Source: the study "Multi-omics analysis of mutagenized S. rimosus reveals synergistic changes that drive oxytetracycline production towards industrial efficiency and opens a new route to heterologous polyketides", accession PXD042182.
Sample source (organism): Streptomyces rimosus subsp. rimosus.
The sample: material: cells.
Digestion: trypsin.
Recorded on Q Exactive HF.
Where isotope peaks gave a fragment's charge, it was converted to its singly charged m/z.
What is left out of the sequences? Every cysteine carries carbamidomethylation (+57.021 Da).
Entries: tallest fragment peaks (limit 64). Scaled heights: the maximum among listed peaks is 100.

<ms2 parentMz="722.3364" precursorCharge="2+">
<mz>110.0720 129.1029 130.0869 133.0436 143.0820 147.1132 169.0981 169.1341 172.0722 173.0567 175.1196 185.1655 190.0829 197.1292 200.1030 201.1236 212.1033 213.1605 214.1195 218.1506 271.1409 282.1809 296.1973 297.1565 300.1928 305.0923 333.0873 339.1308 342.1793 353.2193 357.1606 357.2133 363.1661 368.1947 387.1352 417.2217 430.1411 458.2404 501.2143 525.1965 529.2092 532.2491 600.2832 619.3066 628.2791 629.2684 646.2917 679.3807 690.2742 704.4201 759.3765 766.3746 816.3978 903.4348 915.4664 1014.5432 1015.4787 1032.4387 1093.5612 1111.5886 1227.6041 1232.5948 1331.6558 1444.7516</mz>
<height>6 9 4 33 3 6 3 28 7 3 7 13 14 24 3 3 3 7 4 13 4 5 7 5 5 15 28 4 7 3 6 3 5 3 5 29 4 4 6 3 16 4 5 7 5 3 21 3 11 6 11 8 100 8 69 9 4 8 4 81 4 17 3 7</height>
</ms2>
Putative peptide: N(+0.98)GCPVVGINDGGGAR, secure, 98%
PTMs: deamidation on N1
Chemical formula: C57H94N20O22S
Calculated monoisotopic mass: 1442.6572 Da
Cleavages seen: 10 of 14
Protein: Propionyl-CoA carboxylase beta chain 5 (accD2, A0ABY3Z0A5)
Residues: 128-142
Order taken from the database: N1-G2, G11-A14
Labelled peaks: 175.1196 is y1, 417.2217 is y5, 532.2491 is y6, 646.2917 is y7, 759.3765 is y8, 816.3978 is y9, 915.4664 is y10, 458.2404 is y10++, 1014.5432 is y11, 1111.5886 is y12, 173.0567 is b2, 333.0873 is b3, 430.1411 is b4, 529.2092 is b5, 628.2791 is b6, 629.2684 is y7-NH3, 305.0923 is a3, 501.2143 is a5, 600.2832 is a6, 169.1341 is int PV-CO, 172.0722 is int GGG, 197.1292 is int PV, 296.1973 is int PVV, 353.2193 is int PVVG, 357.1606 is int CPV, 133.0436 is immonium C(cam)